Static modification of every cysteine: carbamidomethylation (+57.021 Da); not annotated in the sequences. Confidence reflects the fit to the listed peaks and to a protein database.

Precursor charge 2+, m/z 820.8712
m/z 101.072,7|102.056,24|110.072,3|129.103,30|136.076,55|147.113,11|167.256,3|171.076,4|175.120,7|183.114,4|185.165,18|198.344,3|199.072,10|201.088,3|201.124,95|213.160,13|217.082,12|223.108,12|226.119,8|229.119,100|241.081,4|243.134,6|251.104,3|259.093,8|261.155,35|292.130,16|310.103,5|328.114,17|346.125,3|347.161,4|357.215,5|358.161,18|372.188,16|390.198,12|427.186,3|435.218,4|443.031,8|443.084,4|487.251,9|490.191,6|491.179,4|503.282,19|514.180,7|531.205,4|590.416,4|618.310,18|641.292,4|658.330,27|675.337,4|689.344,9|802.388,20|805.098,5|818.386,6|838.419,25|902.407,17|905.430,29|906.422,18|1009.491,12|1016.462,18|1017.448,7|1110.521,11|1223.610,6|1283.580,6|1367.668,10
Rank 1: VEESYQSEADLENK (0.99)
Chemical formula: C68H105N17O30 | Monoisotopic mass: 1639.7213 Da | Matched intensity: 67% | Bonds covered: 10 of 13 | Observed mass: 1639.728 Da
Fragment assignments:
m/z 101.072,7 "imm(Q)"|102.056,24 "imm(E)"|110.072,3 "?"|129.103,30 "y(1)-H2O"|136.076,55 "imm(Y)"|147.113,11 "y(1)"|167.256,3 "?"|171.076,4 "?"|175.120,7 "?"|183.114,4 "?"|185.165,18 "?"|198.344,3 "?"|199.072,10 "internal-ES-H2O"|201.088,3 "internal-EA"|201.124,95 "a(2)"|213.160,13 "?"|217.082,12 "internal-ES"|223.108,12 "internal-SY-CO"|226.119,8 "?"|229.119,100 "b(2)"|241.081,4 "internal-EE-H2O"|243.134,6 "internal-LE"|251.104,3 "internal-SY"|259.093,8 "internal-EE"|261.155,35 "y(2)"|292.130,16 "internal-YQ"|310.103,5 "?"|328.114,17 "internal-EES-H2O"|346.125,3 "internal-EES"|347.161,4 "?"|357.215,5 "?"|358.161,18 "b(3)"|372.188,16 "y(3)-H2O"|390.198,12 "y(3)"|427.186,3 "b(4)-H2O"|435.218,4 "?"|443.031,8 "?"|443.084,4 "?"|487.251,9 "?"|490.191,6 "?"|491.179,4 "?"|503.282,19 "y(4)"|514.180,7 "?"|531.205,4 "?"|590.416,4 "?"|618.310,18 "y(5)"|641.292,4 "?"|658.330,27 "?"|675.337,4 "?"|689.344,9 "y(6)"|802.388,20 "?"|805.098,5 "?"|818.386,6 "y(7)"|838.419,25 "?"|902.407,17 "?"|905.430,29 "y(8)"|906.422,18 "?"|1009.491,12 "?"|1016.462,18 "y(9)-NH3"|1017.448,7 "?"|1110.521,11 "?"|1223.610,6 "?"|1283.580,6 "y(11)"|1367.668,10 "?"

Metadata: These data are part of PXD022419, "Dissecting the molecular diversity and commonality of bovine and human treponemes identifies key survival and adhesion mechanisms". Sample details: material: cell pellet. The digesting enzyme was trypsin. Measured on Q Exactive.